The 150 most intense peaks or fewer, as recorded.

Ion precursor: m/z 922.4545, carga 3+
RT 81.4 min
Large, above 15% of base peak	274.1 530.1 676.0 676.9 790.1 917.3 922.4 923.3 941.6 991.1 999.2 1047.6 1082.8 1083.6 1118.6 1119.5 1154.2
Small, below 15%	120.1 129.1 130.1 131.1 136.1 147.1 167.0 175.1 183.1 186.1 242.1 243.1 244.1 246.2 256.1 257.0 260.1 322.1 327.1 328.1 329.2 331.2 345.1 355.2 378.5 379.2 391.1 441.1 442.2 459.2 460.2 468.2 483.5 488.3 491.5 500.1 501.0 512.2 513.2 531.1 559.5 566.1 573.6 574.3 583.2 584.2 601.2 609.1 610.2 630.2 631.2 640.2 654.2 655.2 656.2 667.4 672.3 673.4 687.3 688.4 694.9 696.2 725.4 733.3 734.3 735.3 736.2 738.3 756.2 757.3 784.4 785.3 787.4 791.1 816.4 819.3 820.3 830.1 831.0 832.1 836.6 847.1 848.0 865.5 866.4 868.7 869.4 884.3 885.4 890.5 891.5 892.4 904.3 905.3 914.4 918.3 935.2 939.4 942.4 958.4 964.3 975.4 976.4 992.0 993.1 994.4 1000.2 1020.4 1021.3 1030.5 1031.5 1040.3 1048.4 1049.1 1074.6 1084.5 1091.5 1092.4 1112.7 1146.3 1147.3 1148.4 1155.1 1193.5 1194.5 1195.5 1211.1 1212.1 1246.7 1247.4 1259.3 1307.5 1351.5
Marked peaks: [(175.1, "y1 +R"), (975.4, "y8"), (488.3, "y8^2"), (676.0, "y11^2 +PYD"), (790.1, "y13^2 +ID"), (941.6, "y16^2 +TSD"), (991.1, "y17^2 +V"), (1047.6, "y18^2 +L"), (1118.6, "y20^2 +AA"), (1154.2, "y21^2 +A"), (1211.1, "y22^2 +N"), (1246.7, "y23^2 +A"), (274.1, "b2 +TD(cam)"), (345.1, "b3 +A"), (459.2, "b4 +N"), (530.1, "b5 +A"), (601.2, "b6 +A"), (672.3, "b7 +A"), (246.2, "a2"), (120.1, "F immonium"), (136.1, "Y immonium"), (531.1, "b5 13C"), (673.4, "b7 13C"), (976.4, "y8 13C")]
Shortlist:
1. TD(cam)ANAAALVTSDIDPYDRPFLTGER 0.55
2. (cam)-TDANAAALVTSDIDPYDRPFLTGER 0.15
Same sequence; the site is what is uncertain.

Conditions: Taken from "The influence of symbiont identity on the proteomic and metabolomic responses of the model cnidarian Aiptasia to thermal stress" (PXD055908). In terms of species, the sample is from Exaiptasia diaphana. Sample details: material: host tissue fraction (symbionts removed). Digestion of the proteins employed trypsin. How were the spectra acquired? On Orbitrap Fusion Lumos, using HCD. MS2 resolution: low (0.5 m/z tolerance).